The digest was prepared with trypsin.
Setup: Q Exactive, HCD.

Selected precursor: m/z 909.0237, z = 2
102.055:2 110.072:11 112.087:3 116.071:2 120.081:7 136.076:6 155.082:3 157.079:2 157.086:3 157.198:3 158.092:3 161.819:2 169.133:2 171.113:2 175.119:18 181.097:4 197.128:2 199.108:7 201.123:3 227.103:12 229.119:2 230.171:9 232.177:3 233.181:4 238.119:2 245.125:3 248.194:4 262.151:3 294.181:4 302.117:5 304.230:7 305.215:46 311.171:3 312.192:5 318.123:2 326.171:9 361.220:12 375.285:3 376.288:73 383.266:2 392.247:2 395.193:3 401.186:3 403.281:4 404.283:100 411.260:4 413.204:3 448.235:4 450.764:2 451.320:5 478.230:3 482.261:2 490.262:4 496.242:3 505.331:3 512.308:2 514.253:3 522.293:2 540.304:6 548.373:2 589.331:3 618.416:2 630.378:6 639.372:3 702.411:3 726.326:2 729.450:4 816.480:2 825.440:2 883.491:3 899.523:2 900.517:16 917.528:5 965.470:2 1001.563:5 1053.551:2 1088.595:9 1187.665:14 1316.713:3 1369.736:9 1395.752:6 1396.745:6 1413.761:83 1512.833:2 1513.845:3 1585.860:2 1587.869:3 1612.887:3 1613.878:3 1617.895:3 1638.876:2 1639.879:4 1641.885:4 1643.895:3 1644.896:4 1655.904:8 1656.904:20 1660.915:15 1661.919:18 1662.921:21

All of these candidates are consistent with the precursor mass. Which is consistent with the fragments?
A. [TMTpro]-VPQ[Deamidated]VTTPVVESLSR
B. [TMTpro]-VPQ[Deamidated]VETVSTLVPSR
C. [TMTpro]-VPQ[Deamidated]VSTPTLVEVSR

[TMTpro]-VPQ[Deamidated]VSTPTLVEVSR, candidate C.

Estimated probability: 99%
Assigned peaks:
mz,ion
102.055,Imm-E
112.087,Imm-R-NH3
158.092,y1-NH3
171.113,internal TP-CO
175.119,y1
181.097,internal TP-H2O
199.108,internal TP
201.123,internal Q[Deamidated]V-CO
227.103,internal PQ[Deamidated]
229.119,internal Q[Deamidated]V
245.125,y2-NH3
262.151,y2
294.181,internal PTL-H2O
305.215,whole tag
312.192,internal PTL
326.171,internal PQ[Deamidated]V
361.220,y3
376.288,a1
404.283,b1
411.260,internal PTLV
413.204,internal PQ[Deamidated]VS
450.764,y8 2+
490.262,y4
514.253,internal PQ[Deamidated]VST
540.304,internal PTLVE
589.331,y5
630.378,b3
639.372,internal PTLVEV
702.411,y6
729.450,b4
816.480,b5
883.491,y8-NH3
899.523,b6-H2O
900.517,y8
917.528,b6
1001.563,y9
1088.595,y10
1187.665,y11
1316.713,y12
1395.752,y13-H2O
1396.745,y13-NH3
1413.761,y13